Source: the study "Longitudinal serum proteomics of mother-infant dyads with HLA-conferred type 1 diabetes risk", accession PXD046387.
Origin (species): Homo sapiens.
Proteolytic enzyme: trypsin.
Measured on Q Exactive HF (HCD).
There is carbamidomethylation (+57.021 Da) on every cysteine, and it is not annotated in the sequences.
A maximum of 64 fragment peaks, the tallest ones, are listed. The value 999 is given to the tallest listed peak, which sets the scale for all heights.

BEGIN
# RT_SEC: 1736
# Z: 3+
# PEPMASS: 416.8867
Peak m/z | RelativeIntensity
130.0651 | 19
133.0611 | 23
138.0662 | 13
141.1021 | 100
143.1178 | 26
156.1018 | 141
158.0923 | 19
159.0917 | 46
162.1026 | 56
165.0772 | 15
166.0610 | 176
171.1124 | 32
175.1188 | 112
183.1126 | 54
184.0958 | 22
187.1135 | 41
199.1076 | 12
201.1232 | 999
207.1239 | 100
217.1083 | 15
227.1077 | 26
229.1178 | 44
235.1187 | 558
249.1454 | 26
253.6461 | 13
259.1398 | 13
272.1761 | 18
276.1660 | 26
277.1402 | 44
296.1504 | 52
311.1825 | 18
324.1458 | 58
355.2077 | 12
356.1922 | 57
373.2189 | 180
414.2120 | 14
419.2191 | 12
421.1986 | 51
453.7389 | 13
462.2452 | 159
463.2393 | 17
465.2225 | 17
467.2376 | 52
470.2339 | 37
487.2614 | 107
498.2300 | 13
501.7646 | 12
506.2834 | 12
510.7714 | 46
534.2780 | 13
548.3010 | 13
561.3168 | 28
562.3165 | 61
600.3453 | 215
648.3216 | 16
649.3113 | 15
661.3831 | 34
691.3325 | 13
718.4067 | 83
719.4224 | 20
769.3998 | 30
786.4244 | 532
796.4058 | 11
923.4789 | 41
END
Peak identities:
y_1+ +R 175.1188
y_2+ +T 276.1660
y_3+ +P 373.2189
y_3++ 187.1135
y_4+ +N 487.2614
y_5+ +L 600.3453
y_6+ +W 786.4244
y_7+ +H 923.4789
y_7++ 462.2452
y_8++ +P 510.7714
b_2+ +DI 229.1178
b_5+ +PHW 649.3113
y_1-NH3+ 158.0923
y_2-NH3+ 259.1398
y_3-H2O+ 355.2077
y_3-NH3+ 356.1922
y_4-NH3+ 470.2339
y_6-NH3+ 769.3998
y_8-H2O++ 501.7646
a_2+ 201.1232
internal PT-CO 171.1124
internal PT 199.1076
internal PH-CO 207.1239
internal PH 235.1187
internal HW-CO 296.1504
internal HW 324.1458
internal WLN 414.2120
internal PHW 421.1986
internal IPHW 534.2780
internal PHWLN 648.3216
W immonium 159.0917
Best hit: DIPHWLNPTR, high
PTMs: none; Elemental formula: C57H85N17O15; Cleavages seen: 8 of 9; Protein match: Pappalysin-1 (PAPPA, Q13219); Protein positions: 1524-1533; Species: Homo sapiens